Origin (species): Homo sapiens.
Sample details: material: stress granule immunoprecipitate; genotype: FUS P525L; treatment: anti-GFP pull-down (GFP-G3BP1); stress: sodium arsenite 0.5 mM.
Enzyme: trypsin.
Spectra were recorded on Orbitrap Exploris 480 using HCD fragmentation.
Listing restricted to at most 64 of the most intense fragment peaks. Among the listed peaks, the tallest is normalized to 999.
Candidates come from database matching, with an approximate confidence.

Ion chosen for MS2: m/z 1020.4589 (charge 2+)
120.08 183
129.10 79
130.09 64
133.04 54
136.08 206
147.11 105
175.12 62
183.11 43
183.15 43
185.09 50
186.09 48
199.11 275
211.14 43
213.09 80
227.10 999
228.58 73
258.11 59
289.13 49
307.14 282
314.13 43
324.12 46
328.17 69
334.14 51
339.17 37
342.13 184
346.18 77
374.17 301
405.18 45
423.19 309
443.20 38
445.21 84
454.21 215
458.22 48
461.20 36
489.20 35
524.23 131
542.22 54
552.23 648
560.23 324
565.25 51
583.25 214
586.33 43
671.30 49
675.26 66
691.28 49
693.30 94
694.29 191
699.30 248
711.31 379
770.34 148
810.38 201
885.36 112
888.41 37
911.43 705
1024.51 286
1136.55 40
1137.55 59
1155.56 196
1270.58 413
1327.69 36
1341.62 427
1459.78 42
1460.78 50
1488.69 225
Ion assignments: 147.11 [y1 +K], 307.14 [y2 +C[+57.0215]], 454.21 [y3 +F], 583.25 [y4 +E], 711.31 [y5 +Q], 810.38 [y6 +V], 911.43 [y7 +T], 1024.51 [y8 +I], 1155.56 [y9 +M], 1270.58 [y10 +D], 1341.62 [y11 +A], 1488.69 [y12 +F], 423.19 [b4], 552.23 [b5 +E], 699.30 [b6 +F], 770.34 [b7 +A], 885.36 [b8 +D], 129.10 [y1-H2O], 130.09 [y1-NH3], 289.13 [y2-H2O], 565.25 [y4-H2O], 693.30 [y5-H2O], 694.29 [y5-NH3], 1137.55 [y9-H2O], 405.18 [b4-H2O], 183.11 [a2], 524.23 [a5], 671.30 [a6], 185.09 [internal DP-CO], 199.11 [internal PE-CO], 213.09 [internal DP], 227.10 [internal PE], 258.11 [internal QE], 324.12 [internal DPE-H2O], 328.17 [internal MIT-H2O], 334.14 [internal FAD], 342.13 [internal DPE], 346.18 [internal MIT], 374.17 [internal PEF], 445.21 [internal PEFA], 458.22 [internal TVQE], 461.20 [internal DMIT], 489.20 [internal DPEF], 560.23 [internal PEFAD], 691.28 [internal PEFADM], 120.08 [imm F], 133.04 [imm C(cam)]
Peptide: [-17.0265]-QVDPEFADMITVQEFC[+57.0215]K
ID confidence: 99%
Molecular formula: C90H134N20O30S2
Calculated mass: 2038.9016 Da
Precursor error: +0.8 ppm
Bond coverage: 13 of 16
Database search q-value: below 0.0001
From protein: Kinesin-like protein KIF23 (KIF23, Q02241)
Protein positions: 190-206
Observed mass: 2038.903 Da
Order not shown by the fragments: Q1-P4